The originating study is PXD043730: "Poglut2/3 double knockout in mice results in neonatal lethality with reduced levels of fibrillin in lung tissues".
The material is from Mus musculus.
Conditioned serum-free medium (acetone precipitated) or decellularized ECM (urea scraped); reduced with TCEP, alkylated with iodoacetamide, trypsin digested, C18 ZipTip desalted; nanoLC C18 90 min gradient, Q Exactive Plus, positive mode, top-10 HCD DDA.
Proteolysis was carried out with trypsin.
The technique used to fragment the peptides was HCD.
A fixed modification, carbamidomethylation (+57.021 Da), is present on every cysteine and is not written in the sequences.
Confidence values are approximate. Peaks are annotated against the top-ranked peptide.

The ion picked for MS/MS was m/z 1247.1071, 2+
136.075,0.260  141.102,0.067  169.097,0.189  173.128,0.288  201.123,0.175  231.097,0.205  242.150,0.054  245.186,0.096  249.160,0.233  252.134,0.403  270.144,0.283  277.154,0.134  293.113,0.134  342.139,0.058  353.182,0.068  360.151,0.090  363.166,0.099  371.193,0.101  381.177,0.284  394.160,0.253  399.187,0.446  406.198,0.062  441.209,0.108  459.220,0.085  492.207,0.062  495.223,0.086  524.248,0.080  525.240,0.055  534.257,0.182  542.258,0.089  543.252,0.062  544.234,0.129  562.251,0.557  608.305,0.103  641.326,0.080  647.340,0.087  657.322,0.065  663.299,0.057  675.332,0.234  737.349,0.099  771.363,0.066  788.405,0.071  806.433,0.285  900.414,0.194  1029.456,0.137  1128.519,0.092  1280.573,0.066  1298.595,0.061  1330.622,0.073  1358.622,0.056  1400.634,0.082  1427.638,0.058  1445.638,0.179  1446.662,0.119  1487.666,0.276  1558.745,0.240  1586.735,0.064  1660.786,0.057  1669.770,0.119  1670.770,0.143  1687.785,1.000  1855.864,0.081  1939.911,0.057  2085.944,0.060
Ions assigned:
ion	m/z
y(2)+	245.186
y(7)+	806.433
b(2)+	201.123
b(5)+	459.220
b(12)+	1330.622
b(13)+	1445.638
b(14)+	1558.745
b(15)+	1687.785
b(17)+	1855.864
b(19)+	2085.944
y(7)-H2O+	788.405
b(3)-H2O+	270.144
b(5)-H2O+	441.209
b(6)-H2O+	542.258
b(6)-NH3+	543.252
b(7)-H2O+	641.326
b(8)-NH3+	771.363
b(13)-H2O+	1427.638
b(15)-H2O+	1669.770
b(15)-NH3+	1670.770
b(18)-NH3+	1939.911
a(2)+	173.128
internal-PA-CO	141.102
internal-PA	169.097
internal-TE	231.097
internal-YI-CO	249.160
internal-YI	277.154
internal-EY	293.113
internal-SGNT	360.151
internal-TEY	394.160
internal-EPAT	399.187
internal-YEL	406.198
internal-PATEY	562.251
internal-PATEYI	675.332
imm. Y	136.075
ID: TVSGNTVEYELHDLEPATEYIL (prob. 90%)
Calculated mass: 2492.1959 Da | Precursor mass error: +1.5 ppm | Bonds covered: 9 of 21 | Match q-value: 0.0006 | From protein: Tenascin (Tnc, Q80YX1) | Residues: 1753-1774 | Termini: one end was not made by the enzyme | Residues whose order the peaks leave open: T1-V2, S3-N5, T6-H12, P16-A17, T18-E19